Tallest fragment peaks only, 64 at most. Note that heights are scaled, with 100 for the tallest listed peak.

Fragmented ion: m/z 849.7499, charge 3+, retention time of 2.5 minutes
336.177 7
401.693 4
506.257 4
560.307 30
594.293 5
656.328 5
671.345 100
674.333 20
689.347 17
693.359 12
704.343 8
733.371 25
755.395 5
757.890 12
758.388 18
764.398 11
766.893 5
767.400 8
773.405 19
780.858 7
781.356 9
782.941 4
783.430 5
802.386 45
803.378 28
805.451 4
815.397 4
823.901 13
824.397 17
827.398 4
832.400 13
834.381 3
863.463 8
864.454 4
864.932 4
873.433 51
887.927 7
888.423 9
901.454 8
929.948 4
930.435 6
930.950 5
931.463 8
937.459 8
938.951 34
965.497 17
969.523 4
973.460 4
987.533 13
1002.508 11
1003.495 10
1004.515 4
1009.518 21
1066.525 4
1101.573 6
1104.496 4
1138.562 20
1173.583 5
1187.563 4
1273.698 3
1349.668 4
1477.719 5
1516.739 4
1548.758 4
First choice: TTDVTGVVTLNEGVEMVMPGDNIR
How sure: 90%
Theoretical neutral mass: 2546.2356 Da
Matched intensity: 36%
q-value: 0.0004
Ions assigned: 336.177 is y6(2+); 401.693 is y7(2+); 656.328 is b7-18; 671.345 is y6; 674.333 is b7; 755.395 is b8-18; 773.405 is b8; 780.858 is y14(2+); 781.356 is y14(2+) iso1; 802.386 is y7; 887.927 is y16(2+); 888.423 is y16(2+) iso1; 901.454 is y8; 937.459 is y17(2+); 969.523 is b10-18; 987.533 is b10; 1101.573 is b11

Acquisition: enzyme=trypsin. Spectra were recorded on LTQ Orbitrap Velos using CID fragmentation.